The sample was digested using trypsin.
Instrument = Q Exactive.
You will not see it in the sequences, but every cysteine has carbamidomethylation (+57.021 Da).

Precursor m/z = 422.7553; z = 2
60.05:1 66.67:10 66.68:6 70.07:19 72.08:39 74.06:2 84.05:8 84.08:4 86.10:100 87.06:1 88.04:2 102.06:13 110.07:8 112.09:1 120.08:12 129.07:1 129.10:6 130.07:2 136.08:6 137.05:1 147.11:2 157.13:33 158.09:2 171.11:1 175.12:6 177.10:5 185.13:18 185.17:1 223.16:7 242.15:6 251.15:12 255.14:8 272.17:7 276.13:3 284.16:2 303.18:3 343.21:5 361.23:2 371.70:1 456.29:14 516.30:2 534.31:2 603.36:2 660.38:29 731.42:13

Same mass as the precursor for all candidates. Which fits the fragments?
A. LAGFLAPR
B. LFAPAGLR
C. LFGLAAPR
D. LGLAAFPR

LAGFLAPR, choice A. b and y ions with a match: 9 for A, 2 for B, 4 for C and 4 for D.

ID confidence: firm
Marked peaks:
P immonium: 70.07
L/I immonium: 86.10
R-NH3 immonium: 112.09
F immonium: 120.08
internal AG: 129.07
a2: 157.13
y1-NH3: 158.09
y1: 175.12
b2: 185.13
b3: 242.15
y2-NH3: 255.14
y2: 272.17
internal AGF: 276.13
y3: 343.21
y4: 456.29
y5: 603.36
y6: 660.38
y7: 731.42